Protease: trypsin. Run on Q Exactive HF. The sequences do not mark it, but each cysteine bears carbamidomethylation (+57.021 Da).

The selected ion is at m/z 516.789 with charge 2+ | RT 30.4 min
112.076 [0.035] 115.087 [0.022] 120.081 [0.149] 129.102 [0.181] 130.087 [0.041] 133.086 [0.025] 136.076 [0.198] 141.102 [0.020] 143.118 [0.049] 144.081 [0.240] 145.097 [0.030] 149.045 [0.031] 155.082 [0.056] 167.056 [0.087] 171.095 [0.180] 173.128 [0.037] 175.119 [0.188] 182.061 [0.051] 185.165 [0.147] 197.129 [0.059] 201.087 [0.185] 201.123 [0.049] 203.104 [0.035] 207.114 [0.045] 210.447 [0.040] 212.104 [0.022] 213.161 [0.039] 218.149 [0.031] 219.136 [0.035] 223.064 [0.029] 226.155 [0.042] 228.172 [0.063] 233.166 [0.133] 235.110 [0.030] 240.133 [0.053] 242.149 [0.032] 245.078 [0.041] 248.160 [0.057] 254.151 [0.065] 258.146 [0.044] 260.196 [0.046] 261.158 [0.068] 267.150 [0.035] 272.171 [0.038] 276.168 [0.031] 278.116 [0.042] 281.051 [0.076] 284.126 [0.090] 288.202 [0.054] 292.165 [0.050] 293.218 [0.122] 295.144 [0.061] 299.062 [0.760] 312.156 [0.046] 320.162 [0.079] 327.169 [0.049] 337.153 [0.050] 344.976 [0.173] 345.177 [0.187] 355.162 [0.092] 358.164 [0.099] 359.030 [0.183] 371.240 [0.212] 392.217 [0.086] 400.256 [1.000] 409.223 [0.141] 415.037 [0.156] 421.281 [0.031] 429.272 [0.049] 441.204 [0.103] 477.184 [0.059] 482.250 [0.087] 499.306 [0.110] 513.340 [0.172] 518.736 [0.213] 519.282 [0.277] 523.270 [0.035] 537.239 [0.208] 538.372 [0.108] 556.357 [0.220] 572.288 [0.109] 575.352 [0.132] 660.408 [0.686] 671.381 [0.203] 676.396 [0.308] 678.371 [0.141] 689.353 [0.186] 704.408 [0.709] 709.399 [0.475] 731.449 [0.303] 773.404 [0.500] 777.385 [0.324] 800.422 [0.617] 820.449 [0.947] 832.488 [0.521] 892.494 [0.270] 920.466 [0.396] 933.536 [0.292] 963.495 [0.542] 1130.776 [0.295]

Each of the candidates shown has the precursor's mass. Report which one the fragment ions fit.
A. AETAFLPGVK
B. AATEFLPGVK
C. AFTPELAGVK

It's A: AETAFLPGVK. Number of matched b and y ions: 6 for A, 3 for B and 1 for C.

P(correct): 0.99
Fragment matches: Imm-F = 120.08 | y1-H2O = 129.10 | y1-NH3 = 130.09 | b2 = 201.09 | y2-H2O = 228.17 | b3-H2O = 284.13 | b4-H2O = 355.16 | y4 = 400.26 | y5 = 513.34 | y6 = 660.41 | y7 = 731.45 | y8 = 832.49